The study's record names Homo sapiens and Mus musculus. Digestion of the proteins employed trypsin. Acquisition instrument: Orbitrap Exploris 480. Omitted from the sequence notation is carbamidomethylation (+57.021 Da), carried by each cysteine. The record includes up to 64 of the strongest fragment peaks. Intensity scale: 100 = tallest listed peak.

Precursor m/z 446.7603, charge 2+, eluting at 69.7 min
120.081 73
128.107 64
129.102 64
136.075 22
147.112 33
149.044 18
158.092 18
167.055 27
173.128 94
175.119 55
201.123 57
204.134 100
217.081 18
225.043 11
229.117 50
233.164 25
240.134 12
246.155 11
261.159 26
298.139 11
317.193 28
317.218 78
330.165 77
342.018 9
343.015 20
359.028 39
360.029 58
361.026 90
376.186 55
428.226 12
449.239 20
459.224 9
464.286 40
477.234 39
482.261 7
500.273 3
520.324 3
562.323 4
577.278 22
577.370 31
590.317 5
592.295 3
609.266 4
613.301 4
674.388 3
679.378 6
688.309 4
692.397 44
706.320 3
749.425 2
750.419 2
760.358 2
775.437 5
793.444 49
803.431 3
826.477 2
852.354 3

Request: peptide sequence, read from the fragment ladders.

The neutral mass is 891.506 Da for the 2+ precursor at m/z 446.7603.

y series, C-terminal end first, starting from the mass of water plus a proton (19.018):
y1 147.112: +128.094 = K
y2 204.134: +57.022 = G
y3 317.218: +113.084 = L/I
y4 464.286: +147.068 = F
y5 577.370: +113.084 = L/I
y6 692.397: +115.027 = D
y7 793.444: +101.047 = T
From the last y ion to the intact peptide (MH+): 99.07 = V

The matched sequence, VTDLFIGK, has a theoretical mass of 891.507 Da. The steps do not tell L from I, so the letters chosen there are not shown by the ladders.

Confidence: 99%
Matched peaks: {"Imm-F": 120.081, "y_1-H2O": 129.102, "y_1": 147.112, "a_2": 173.128, "b_2": 201.123, "y_2": 204.134, "b_3-H2O": 298.139, "y_3": 317.218, "internal TDL": 330.165, "internal DLF": 376.186, "y_4": 464.286, "internal TDLF": 477.234, "y_5": 577.370, "y_6-H2O": 674.388, "y_6": 692.397, "y_7-H2O": 775.437, "y_7": 793.444}